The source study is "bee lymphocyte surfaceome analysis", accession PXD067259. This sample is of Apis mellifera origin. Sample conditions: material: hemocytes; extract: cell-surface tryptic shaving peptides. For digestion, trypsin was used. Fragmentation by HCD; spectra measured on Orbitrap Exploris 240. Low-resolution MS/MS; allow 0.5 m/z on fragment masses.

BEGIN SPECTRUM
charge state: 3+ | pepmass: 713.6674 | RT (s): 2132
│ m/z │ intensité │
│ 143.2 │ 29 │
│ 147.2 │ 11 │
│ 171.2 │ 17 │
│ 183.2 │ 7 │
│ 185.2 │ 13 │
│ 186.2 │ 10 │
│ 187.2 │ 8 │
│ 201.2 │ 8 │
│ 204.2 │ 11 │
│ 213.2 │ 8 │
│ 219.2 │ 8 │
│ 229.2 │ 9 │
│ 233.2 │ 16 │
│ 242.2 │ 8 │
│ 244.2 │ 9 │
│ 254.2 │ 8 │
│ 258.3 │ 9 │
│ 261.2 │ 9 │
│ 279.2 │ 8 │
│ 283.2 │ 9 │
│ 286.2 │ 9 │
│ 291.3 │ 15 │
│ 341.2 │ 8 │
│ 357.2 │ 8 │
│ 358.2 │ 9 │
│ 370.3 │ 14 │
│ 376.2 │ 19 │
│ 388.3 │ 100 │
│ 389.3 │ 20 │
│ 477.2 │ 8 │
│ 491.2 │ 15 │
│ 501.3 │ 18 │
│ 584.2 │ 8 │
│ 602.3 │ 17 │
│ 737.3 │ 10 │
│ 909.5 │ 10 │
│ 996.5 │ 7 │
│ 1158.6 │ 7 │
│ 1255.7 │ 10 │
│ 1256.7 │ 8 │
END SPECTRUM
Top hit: GILGDANNEPYDDYTLPSGK, 0.99
Mods: none
Theoretical neutral mass: 2137.9804 Da
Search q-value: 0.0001
Source protein: Apolipophorins (LOC408961, A0A7M7SQ18)
Position in protein: 2937-2956
Species: Apis mellifera
Observed mass: 2137.980 Da
Labelled peaks:
m/z 388.3: y(4)
m/z 143.2: a(2)
m/z 389.3: y(4) M+1
m/z 501.3: y(5)
m/z 171.2: b(2)
m/z 602.3: y(6)
m/z 291.3: y(3)
m/z 491.2: b(10)(2+)
m/z 370.3: y(4)-H2O
m/z 204.2: y(2)
m/z 147.2: y(1)
m/z 1255.7: y(11)
m/z 737.3: b(8)-H2O
m/z 341.2: b(4)
m/z 242.2: y(5)-H2O(2+)
m/z 1256.7: y(11) M+1
m/z 1158.6: y(10)